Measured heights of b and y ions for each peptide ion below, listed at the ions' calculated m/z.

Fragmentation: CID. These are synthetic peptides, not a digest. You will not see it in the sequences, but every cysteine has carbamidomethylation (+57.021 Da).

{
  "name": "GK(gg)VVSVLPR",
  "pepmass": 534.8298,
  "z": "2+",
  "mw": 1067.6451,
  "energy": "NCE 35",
  "mz": [175.1190, 242.6657, 272.1717, 300.1666, 342.7056, 385.2558, 399.2350, 447.7740, 484.3242, 498.3035, 506.3191, 571.3562, 585.3355, 670.4246, 684.4039, 769.4930, 797.4880, 894.5407],
  "relInt": [6, 4, 62, 28, 1, 55, 61, 1, 16, 53, 19, 71, 9, 100, 34, 80, 59, 3],
  "ann": ["y1", "y4++", "y2", "b2", "b6++", "y3", "b3", "b8++", "y4", "b4", "y8++", "y5", "b5", "y6", "b6", "y7", "b7", "b8"]
}

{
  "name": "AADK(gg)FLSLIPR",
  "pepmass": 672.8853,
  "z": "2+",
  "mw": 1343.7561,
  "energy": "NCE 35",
  "mz": [258.1085, 272.1717, 385.2558, 498.3398, 500.2463, 537.3031, 544.3348, 585.3719, 585.8295, 601.8482, 637.3668, 647.3148, 698.4559, 760.3988, 845.5244, 847.4308, 960.5149, 1073.5990, 1087.6622, 1170.6517],
  "relInt": [1, 92, 48, 18, 12, 4, 18, 61, 14, 21, 6, 19, 30, 41, 31, 11, 37, 100, 2, 3],
  "ann": ["b3", "y2", "y3", "y4", "b4", "b9++", "y8++", "y5", "b10++", "y9++", "y10++", "b5", "y6", "b6", "y7", "b7", "b8", "b9", "y8", "b10"]
}

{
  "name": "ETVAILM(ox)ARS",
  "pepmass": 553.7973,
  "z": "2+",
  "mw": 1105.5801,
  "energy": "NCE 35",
  "mz": [231.0975, 262.1510, 330.1660, 333.1881, 353.6995, 389.2180, 401.2031, 438.7522, 480.2235, 489.2761, 501.2761, 514.2871, 593.3076, 627.3712, 706.3916, 774.4066, 777.4287, 845.4437, 876.4971],
  "relInt": [1, 4, 2, 9, 1, 8, 6, 5, 25, 8, 100, 14, 69, 26, 20, 5, 16, 2, 5],
  "ann": ["b2", "y2", "b3", "y3", "y6++", "y7++", "b4", "y8++", "y4", "y9++", "b9++", "b5", "y5", "b6", "y6", "b7", "y7", "b8", "y8"]
}

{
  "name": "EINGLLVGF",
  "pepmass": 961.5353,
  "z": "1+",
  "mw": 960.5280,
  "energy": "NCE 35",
  "mz": [414.1983, 435.2602, 527.2824, 548.3442, 605.3657, 640.3665, 719.4086, 739.4349, 796.4564],
  "relInt": [4, 5, 14, 3, 10, 28, 6, 100, 48],
  "ann": ["b4", "y4", "b5", "y5", "y6", "b6", "y7", "b7", "b8"]
}

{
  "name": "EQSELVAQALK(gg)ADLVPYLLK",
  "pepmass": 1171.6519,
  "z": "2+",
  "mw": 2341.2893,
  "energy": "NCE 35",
  "mz": [373.2809, 536.3442, 587.2672, 633.3970, 686.3356, 729.4399, 732.4655, 757.3727, 828.9878, 845.5495, 878.5220, 885.4312, 935.0640, 956.4683, 960.5764, 999.5853, 1031.6135, 1043.1013, 1069.5524, 1098.5991, 1107.1306, 1273.7515, 1311.6903, 1382.7274, 1386.8356, 1457.8727, 1497.7544, 1585.9312, 1610.8384, 1656.9683, 1709.9069, 1756.0367, 1869.1208, 1970.0229],
  "relInt": [3, 2, 3, 100, 4, 1, 14, 4, 3, 15, 2, 5, 2, 8, 24, 2, 45, 2, 10, 3, 2, 31, 10, 6, 25, 30, 7, 14, 5, 34, 38, 8, 1, 1],
  "ann": ["y3", "y4", "b5", "y5", "b6", "y12++", "y6", "b7", "y14++", "y7", "y15++", "b8", "y16++", "b9", "y8", "y17++", "y9", "y18++", "b10", "b19++", "y19++", "y10", "b11", "b12", "y11", "y12", "b13", "y13", "b14", "y14", "b15", "y15", "y16", "b17"]
}

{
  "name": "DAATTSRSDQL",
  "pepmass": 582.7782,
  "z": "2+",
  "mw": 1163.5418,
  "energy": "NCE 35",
  "mz": [187.0713, 258.1085, 260.1605, 359.1561, 375.1874, 395.6881, 403.7038, 453.2016, 454.2276, 460.2038, 462.2195, 489.7462, 517.2309, 525.2647, 547.2358, 618.3206, 703.3369, 705.3526, 790.3690, 806.4003, 905.3959, 907.4479, 978.4850, 1033.4545],
  "relInt": [8, 13, 4, 19, 7, 2, 2, 4, 9, 6, 20, 34, 100, 5, 13, 12, 22, 29, 14, 44, 21, 31, 6, 10],
  "ann": ["b2", "b3", "y2", "b4", "y3", "b8++", "y7++", "b9++", "y8++", "b5", "y4", "y9++", "b10++", "y10++", "b6", "y5", "b7", "y6", "b8", "y7", "b9", "y8", "y9", "b10"]
}

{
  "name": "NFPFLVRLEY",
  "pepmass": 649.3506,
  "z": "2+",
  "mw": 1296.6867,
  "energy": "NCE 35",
  "mz": [262.1186, 359.1714, 424.2078, 518.7949, 558.8137, 580.3090, 592.3292, 619.3239, 679.3774, 718.3923, 792.4614, 874.4934, 939.5298, 987.5775, 1036.5826, 1116.6200],
  "relInt": [12, 2, 2, 100, 26, 11, 5, 4, 7, 7, 3, 4, 2, 4, 53, 5],
  "ann": ["b2", "b3", "y3", "y8++", "b9++", "y4", "y9++", "b5", "y5", "b6", "y6", "b7", "y7", "b8", "y8", "b9"]
}

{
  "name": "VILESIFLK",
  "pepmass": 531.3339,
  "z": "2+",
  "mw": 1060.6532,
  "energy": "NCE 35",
  "mz": [213.1598, 260.1969, 326.2438, 407.2653, 425.2577, 455.2864, 481.7997, 520.3494, 542.3184, 607.3813, 655.4025, 736.4240, 802.4709, 849.5081, 915.5550, 962.5921],
  "relInt": [27, 3, 7, 5, 12, 5, 3, 6, 2, 10, 3, 18, 2, 100, 6, 2],
  "ann": ["b2", "y2", "b3", "y3", "y7++", "b4", "y8++", "y4", "b5", "y5", "b6", "y6", "b7", "y7", "b8", "y8"]
}

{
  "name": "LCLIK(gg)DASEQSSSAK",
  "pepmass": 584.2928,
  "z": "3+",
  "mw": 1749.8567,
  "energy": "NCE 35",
  "mz": [274.1220, 305.1819, 387.2061, 392.2140, 412.1932, 429.2311, 447.7118, 464.7497, 479.2460, 500.2901, 505.2253, 508.2657, 572.7870, 607.3046, 626.2942, 636.8163, 680.3323, 682.8362, 736.3472, 739.3783, 742.4280, 819.3936, 823.3792, 857.4550, 894.4163, 928.4921, 1009.4432],
  "relInt": [16, 2, 13, 3, 3, 7, 1, 2, 8, 9, 2, 2, 8, 8, 18, 1, 1, 25, 8, 100, 2, 11, 12, 2, 2, 2, 4],
  "ann": ["b2", "y3", "b3", "y4", "y8++", "b6++", "y9++", "b7++", "y5", "b4", "y10++", "b8++", "b9++", "y6", "y11++", "b10++", "b11++", "y12++", "y7", "y13++", "b5", "y14++", "y8", "b6", "y9", "b7", "y10"]
}

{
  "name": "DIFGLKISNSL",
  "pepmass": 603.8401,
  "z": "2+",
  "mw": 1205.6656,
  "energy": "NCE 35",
  "mz": [219.1339, 229.1183, 331.1976, 333.1768, 337.6972, 376.1867, 394.2393, 416.2504, 420.2089, 433.2082, 489.7846, 494.7767, 533.2930, 538.2928, 546.2922, 661.3879, 674.3872, 774.4720, 787.4713, 831.4935, 874.5033, 978.5618, 988.5462, 1075.5782],
  "relInt": [10, 16, 8, 10, 1, 19, 2, 2, 13, 13, 100, 4, 27, 73, 53, 46, 10, 14, 18, 44, 26, 42, 17, 7],
  "ann": ["y2", "b2", "y6++", "y3", "b6++", "b3", "b7++", "y8++", "y4", "b4", "y9++", "b9++", "y5", "b10++", "b5", "y6", "b6", "y7", "b7", "y8", "b8", "y9", "b9", "b10"]
}

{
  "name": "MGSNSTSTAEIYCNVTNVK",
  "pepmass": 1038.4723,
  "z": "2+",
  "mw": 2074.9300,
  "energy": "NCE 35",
  "mz": [360.2242, 390.1442, 461.2718, 477.1762, 560.3402, 578.2239, 620.3055, 655.8241, 665.2559, 674.3832, 749.8640, 766.3036, 800.3878, 834.4138, 837.3407, 843.9038, 900.9253, 944.4413, 966.3833, 972.9520, 997.4772, 1079.4674, 1110.5612, 1239.6038, 1242.5306, 1310.6409, 1402.5614, 1411.6886, 1498.7206, 1516.6042, 1599.7683, 1615.6727, 1686.8003, 1716.7203, 1830.7633, 1929.8317],
  "relInt": [4, 2, 12, 2, 8, 3, 2, 2, 3, 11, 2, 6, 3, 35, 5, 2, 4, 6, 15, 3, 100, 18, 48, 57, 10, 52, 3, 31, 45, 2, 16, 13, 11, 5, 4, 8],
  "ann": ["y3", "b4", "y4", "b5", "y5", "b6", "y10++", "y11++", "b7", "y6", "y13++", "b8", "y14++", "y7", "b9", "y15++", "y16++", "y17++", "b10", "y18++", "y8", "b11", "y9", "y10", "b12", "y11", "b13", "y12", "y13", "b14", "y14", "b15", "y15", "b16", "b17", "b18"]
}

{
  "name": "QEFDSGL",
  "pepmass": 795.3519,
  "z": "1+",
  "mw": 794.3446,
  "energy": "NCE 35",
  "mz": [258.1085, 276.1554, 391.1823, 405.1768, 520.2038, 538.2507, 607.2358, 664.2573, 667.2933],
  "relInt": [15, 17, 17, 43, 96, 100, 87, 76, 11],
  "ann": ["b2", "y3", "y4", "b3", "b4", "y5", "b5", "b6", "y6"]
}

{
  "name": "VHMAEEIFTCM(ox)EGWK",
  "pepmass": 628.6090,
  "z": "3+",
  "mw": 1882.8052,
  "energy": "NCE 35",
  "mz": [220.1097, 237.1346, 260.1317, 333.1921, 349.1523, 368.1751, 390.2136, 405.6944, 413.6648, 439.2122, 464.1886, 479.2286, 519.2562, 529.7524, 537.7228, 568.2548, 594.2648, 609.7678, 658.7861, 666.2916, 683.2855, 697.2974, 723.3074, 747.8067, 758.8260, 776.3174, 810.3815, 824.3462, 826.3222, 869.3571, 927.3699, 957.4499, 1058.4976, 1074.4384],
  "relInt": [3, 11, 1, 7, 1, 9, 11, 8, 13, 2, 39, 26, 11, 31, 48, 8, 11, 100, 2, 12, 12, 25, 4, 12, 2, 17, 53, 6, 31, 94, 44, 22, 3, 14],
  "ann": ["b4++", "b2", "y4++", "y2", "b6++", "b3", "y3", "b7++", "y6++", "b4", "y7++", "b8++", "y4", "b9++", "y8++", "b5", "y9++", "b10++", "y10++", "y5", "b11++", "b6", "y11++", "b12++", "y12++", "b13++", "b7", "y13++", "y6", "b14++", "y7", "b8", "b9", "y8"]
}

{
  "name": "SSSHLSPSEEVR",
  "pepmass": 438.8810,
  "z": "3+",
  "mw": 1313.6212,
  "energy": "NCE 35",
  "mz": [175.0713, 266.6399, 274.1874, 300.1428, 348.6692, 358.6823, 392.1852, 399.1623, 402.1983, 403.2299, 456.7065, 458.7404, 512.2463, 521.2278, 532.2725, 570.7858, 599.2784, 614.3018, 619.3046, 696.3311, 716.3574, 783.3632],
  "relInt": [10, 4, 15, 11, 16, 100, 40, 4, 12, 32, 18, 4, 17, 14, 33, 27, 48, 5, 20, 2, 14, 4],
  "ann": ["b2", "y4++", "y2", "b6++", "b7++", "y6++", "b8++", "b4", "y7++", "y3", "b9++", "y8++", "b5", "b10++", "y4", "y10++", "b6", "y11++", "y5", "b7", "y6", "b8"]
}